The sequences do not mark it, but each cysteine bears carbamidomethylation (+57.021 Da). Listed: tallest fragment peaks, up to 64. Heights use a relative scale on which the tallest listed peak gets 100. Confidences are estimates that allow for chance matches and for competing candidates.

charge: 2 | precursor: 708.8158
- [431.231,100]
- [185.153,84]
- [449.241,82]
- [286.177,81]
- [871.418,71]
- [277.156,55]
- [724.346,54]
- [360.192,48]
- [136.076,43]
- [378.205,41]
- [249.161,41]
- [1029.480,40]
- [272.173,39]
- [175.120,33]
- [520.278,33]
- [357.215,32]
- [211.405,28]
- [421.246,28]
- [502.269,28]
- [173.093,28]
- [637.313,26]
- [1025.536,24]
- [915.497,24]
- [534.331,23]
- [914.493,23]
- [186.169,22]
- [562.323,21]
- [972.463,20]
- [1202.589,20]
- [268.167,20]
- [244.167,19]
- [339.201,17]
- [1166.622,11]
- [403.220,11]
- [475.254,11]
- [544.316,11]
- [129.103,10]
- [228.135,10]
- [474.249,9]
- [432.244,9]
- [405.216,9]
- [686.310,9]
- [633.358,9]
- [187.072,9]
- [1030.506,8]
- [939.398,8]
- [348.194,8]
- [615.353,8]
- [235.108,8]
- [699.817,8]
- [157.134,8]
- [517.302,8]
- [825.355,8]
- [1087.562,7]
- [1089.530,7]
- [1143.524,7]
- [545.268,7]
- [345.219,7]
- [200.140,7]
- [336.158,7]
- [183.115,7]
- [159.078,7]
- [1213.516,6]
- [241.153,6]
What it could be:
* ADSNGTFSYAMPR (0.99)
PTMs: none
Precursor error: +2.2 ppm
Intensity explained: 26%
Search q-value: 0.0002
Protein: Hypothetical lipoprotein (BruAb1_1361, Q57CE2)
Residues: 200-212
Taxon: Brucella abortus
Precursor neutral mass: 1415.617 Da
Residues whose order the peaks leave open: A1-D2
Fragment matches: 871.418 (y7), 724.346 (y6), 136.076 (Y immonium), 1029.480 (y9), 272.173 (y2), 175.120 (y1), 637.313 (y5), 972.463 (y8), 403.220 (y3), 474.249 (y4), 187.072 (b2), 699.817 (precursor-H2O(2+)), 1143.524 (y10), 336.158 (TFS internal), 159.078 (a2), 1213.516 (y11-NH3)

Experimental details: Derived from Brucella abortus. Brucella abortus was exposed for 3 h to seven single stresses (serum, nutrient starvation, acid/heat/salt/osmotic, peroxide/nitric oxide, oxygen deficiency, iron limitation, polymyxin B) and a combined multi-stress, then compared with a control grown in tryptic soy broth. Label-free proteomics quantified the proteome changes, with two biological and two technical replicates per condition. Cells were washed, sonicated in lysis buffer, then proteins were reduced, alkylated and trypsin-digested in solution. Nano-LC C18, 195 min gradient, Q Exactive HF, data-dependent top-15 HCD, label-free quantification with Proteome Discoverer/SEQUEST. Sample details: strain: 104-M; material: cells. Proteolysis: trypsin.